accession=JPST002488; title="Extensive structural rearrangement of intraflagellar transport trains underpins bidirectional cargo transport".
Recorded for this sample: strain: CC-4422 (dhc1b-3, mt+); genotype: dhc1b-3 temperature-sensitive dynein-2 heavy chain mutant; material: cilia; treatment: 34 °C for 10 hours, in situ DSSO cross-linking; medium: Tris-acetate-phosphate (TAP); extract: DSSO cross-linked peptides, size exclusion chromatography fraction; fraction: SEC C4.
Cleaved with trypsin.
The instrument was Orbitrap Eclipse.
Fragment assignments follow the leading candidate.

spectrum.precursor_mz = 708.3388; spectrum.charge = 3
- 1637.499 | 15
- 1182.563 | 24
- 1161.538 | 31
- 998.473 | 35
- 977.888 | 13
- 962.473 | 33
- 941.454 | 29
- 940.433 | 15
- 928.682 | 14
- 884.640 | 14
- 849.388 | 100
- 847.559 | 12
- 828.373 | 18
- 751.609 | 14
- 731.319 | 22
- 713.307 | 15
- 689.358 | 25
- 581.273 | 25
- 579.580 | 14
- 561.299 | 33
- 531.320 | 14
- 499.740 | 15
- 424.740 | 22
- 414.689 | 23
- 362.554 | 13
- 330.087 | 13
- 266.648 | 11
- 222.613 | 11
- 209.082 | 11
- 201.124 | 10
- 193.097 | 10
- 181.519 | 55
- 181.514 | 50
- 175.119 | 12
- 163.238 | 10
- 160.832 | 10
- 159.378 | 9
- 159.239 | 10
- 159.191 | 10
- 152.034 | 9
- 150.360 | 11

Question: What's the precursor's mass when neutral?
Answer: Taking the proton mass 1.00728 off the m/z and then multiplying by 3 gives 2121.995 Da.

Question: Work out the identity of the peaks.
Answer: 175.119 is y1; 561.299 is y5; 689.358 is y6; 849.388 is y7; 962.473 is y8; 1182.563 is y10; 731.319 is b6; 828.373 is b7; 414.689 is b7(2+); 941.454 is b8; 998.473 is b9; 499.740 is b9(2+); 1161.538 is b10; 581.273 is b10(2+); 713.307 is b6-18; 201.124 is internal-SL

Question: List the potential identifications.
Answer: LAHMYDPIGYLC[+57.0215]QDSLAR - 0.99

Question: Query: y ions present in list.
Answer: y1, y5, y6, y7, y8 and y10.

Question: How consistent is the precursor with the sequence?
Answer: The mass error is -1.4 ppm, as the calculated m/z is 708.3398.

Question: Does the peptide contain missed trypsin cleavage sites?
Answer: Zero.